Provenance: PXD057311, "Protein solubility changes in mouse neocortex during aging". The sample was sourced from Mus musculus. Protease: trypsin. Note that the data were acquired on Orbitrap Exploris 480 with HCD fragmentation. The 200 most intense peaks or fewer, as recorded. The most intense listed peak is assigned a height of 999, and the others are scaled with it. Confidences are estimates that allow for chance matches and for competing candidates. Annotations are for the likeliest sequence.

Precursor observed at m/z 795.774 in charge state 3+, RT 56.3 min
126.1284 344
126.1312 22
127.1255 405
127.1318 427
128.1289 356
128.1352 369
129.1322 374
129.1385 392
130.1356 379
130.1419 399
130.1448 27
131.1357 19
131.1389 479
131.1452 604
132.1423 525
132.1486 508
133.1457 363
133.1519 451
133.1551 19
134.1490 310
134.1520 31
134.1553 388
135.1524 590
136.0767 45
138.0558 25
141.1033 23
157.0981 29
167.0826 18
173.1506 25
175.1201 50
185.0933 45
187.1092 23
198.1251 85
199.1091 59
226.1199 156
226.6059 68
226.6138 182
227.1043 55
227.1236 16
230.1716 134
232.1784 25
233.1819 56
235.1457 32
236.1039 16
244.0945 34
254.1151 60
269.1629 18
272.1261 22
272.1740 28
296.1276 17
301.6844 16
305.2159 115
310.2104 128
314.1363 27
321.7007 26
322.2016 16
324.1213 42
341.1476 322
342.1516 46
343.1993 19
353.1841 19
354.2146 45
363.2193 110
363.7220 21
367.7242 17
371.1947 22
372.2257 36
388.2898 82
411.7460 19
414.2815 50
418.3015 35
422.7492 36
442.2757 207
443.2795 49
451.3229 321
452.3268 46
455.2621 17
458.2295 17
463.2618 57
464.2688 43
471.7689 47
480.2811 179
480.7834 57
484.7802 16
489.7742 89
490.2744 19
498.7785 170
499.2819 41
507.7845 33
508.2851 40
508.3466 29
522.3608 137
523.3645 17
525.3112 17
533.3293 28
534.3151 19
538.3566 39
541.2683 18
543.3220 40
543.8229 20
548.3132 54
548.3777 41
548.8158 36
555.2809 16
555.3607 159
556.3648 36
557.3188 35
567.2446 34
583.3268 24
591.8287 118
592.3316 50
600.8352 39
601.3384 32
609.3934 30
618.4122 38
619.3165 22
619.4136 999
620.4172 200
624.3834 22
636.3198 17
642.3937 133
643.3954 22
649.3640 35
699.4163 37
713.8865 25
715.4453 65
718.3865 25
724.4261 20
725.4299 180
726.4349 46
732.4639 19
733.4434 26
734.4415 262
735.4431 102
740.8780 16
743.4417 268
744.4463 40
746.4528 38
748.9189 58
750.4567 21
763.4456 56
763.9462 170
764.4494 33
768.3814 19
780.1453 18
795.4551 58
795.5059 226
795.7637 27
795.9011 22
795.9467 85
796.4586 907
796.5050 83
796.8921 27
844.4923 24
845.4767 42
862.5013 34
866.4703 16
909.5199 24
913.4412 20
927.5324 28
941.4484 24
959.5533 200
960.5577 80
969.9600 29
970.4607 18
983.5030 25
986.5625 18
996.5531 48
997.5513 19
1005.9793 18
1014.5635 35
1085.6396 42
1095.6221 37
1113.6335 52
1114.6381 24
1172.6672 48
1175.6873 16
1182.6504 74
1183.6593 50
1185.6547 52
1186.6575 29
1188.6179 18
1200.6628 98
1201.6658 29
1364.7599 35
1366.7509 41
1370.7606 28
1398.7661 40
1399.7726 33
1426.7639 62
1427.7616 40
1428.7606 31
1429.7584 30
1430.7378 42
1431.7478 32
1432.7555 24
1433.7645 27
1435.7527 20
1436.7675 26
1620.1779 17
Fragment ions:
451.32 → y1 +K(tmtpro)
522.36 → y2 +A
619.41 → y3 +P
310.21 → y3²⁺
734.44 → y4 +D
367.72 → y4²⁺
862.50 → y5 +Q
959.55 → y6 +P
480.28 → y6²⁺
1185.65 → y8 +PE
442.28 → b1 +(tmtpro)-H
555.36 → b2 +L
642.39 → b3 +S
321.70 → b3²⁺
743.44 → b4 +T
372.23 → b4²⁺
927.53 → b6 +PS
1014.56 → b7 +S
507.78 → b7²⁺
1113.63 → b8 +V
557.32 → b8²⁺
1200.66 → b9 +S
600.84 → b9²⁺
649.36 → b10²⁺ +P
1426.76 → b11 +E
713.89 → b11²⁺
844.49 → y5-H2O
845.48 → y5-NH3
422.75 → y5-H2O²⁺
471.77 → y6-NH3²⁺
624.38 → b3-H2O
725.43 → b4-H2O
363.22 → b4-H2O²⁺
411.75 → b5-H2O²⁺
909.52 → b6-H2O
455.26 → b6-H2O²⁺
996.55 → b7-H2O
498.78 → b7-H2O²⁺
1095.62 → b8-H2O
548.31 → b8-H2O²⁺
1182.65 → b9-H2O
591.83 → b9-H2O²⁺
414.28 → a1
715.45 → a4
986.56 → a7
1085.64 → a8
1172.67 → a9
1398.77 → a11
157.10 → int(PS-CO)
167.08 → int(PS-H2O)
185.09 → int(PS)
187.11 → int(SV)
198.13 → int(PQ-CO)
199.11 → int(TP)
226.12 → int(PQ)
227.10 → int(PE)
244.09 → int(QD)
254.12 → int(PSS-H2O)
272.13 → int(PSS)
296.13 → int(SPE-H2O)
314.14 → int(SPE)
341.15 → int(PQD)
371.19 → int(PSSV)
458.23 → int(PSSVS)
555.28 → int(PSSVSP)
567.24 → int(PEPQD)
305.22 → whole tag
126.13 → tag reporter
126.13 → tag reporter
127.13 → tag reporter
127.13 → tag reporter
128.13 → tag reporter
128.14 → tag reporter
129.13 → tag reporter
129.14 → tag reporter
130.14 → tag reporter
130.14 → tag reporter
130.14 → tag reporter
131.14 → tag reporter
131.14 → tag reporter
131.15 → tag reporter
132.14 → tag reporter
132.15 → tag reporter
133.15 → tag reporter
133.15 → tag reporter
133.16 → tag reporter
134.15 → tag reporter
134.15 → tag reporter
134.16 → tag reporter
135.15 → tag reporter
322.20 → b3²⁺ isotope
342.15 → int(PQD) isotope
363.72 → b4-H2O²⁺ isotope
443.28 → b1 isotope
452.33 → y1 isotope
480.78 → y6²⁺ isotope
499.28 → b7-H2O²⁺ isotope
508.29 → b7²⁺ isotope
523.36 → y2 isotope
548.82 → b8-H2O²⁺ isotope
556.36 → b2 isotope
592.33 → b9-H2O²⁺ isotope
601.34 → b9²⁺ isotope
620.42 → y3 isotope
643.40 → b3 isotope
726.43 → b4-H2O isotope
735.44 → y4 isotope
744.45 → b4 isotope
960.56 → y6 isotope
997.55 → b7-H2O isotope
1114.64 → b8 isotope
1183.66 → b9-H2O isotope
1186.66 → y8 isotope
1201.67 → b9 isotope
1399.77 → a11 isotope
1427.76 → b11 isotope
1428.76 → b11 2nd isotope
1429.76 → b11 3rd isotope
Candidate: (tmtpro)-HLSTPSSVSPEPQDPAK(tmtpro), 0.99
Calculated monoisotopic mass: 2384.2833 Da
Explained intensity: 79%
Bond coverage: 15 of 16
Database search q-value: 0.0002
From protein: Rho guanine nucleotide exchange factor 12 (Arhgef12, Q8R4H2)
Protein positions: 629-645
Taxon: Mus musculus
Neutral mass: 2384.300 Da